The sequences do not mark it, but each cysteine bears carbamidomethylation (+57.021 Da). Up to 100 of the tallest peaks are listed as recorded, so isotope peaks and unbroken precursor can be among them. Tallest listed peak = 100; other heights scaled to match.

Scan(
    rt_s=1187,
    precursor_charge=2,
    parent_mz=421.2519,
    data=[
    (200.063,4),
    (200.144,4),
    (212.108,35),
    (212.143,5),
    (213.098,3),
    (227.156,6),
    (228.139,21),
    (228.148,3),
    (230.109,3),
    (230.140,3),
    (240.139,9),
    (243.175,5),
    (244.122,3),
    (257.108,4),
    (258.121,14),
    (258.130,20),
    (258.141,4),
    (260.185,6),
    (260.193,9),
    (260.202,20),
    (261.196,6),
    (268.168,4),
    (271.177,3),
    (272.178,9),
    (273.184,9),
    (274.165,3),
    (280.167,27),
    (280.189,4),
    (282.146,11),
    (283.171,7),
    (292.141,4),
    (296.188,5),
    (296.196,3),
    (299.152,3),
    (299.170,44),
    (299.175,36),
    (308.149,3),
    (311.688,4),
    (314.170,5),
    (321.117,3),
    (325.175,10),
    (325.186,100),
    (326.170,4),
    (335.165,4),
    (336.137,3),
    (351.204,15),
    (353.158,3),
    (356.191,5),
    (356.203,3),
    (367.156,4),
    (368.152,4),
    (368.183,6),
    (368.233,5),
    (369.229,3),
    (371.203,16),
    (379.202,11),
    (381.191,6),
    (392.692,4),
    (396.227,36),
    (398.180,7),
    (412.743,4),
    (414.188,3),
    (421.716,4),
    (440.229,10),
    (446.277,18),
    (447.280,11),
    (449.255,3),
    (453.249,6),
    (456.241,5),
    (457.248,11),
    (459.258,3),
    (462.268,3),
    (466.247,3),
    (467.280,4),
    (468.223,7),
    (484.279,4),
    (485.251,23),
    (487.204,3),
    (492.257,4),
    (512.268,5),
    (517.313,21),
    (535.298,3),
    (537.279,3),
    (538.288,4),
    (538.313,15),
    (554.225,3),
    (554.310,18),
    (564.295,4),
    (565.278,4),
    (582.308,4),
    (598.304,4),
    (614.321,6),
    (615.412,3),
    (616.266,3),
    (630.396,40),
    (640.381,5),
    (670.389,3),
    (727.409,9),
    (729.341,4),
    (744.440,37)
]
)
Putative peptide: PNIAWIK
Estimated confidence: strong
Next best: n/a
PTMs: none
Formula: C41H64N10O9
Error: +4.1 ppm
Explained intensity: 42%
Cleavages seen: 5 of 6
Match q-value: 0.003
Matched peaks: [(260.193, "y2"), (446.277, "y3"), (517.313, "y4"), (630.396, "y5"), (744.440, "y6"), (325.186, "b3"), (396.227, "b4"), (582.308, "b5"), (243.175, "y2-NH3"), (727.409, "y6-NH3"), (379.202, "b4-NH3"), (564.295, "b5-H2O"), (565.278, "b5-NH3"), (554.310, "a5"), (412.743, "p-NH3²⁺"), (299.170, "internal-NIA"), (485.251, "internal-NIAW"), (447.280, "y3 M+1")]

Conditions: Digestion protease: trypsin. Instrument for these spectra: timsTOF Pro.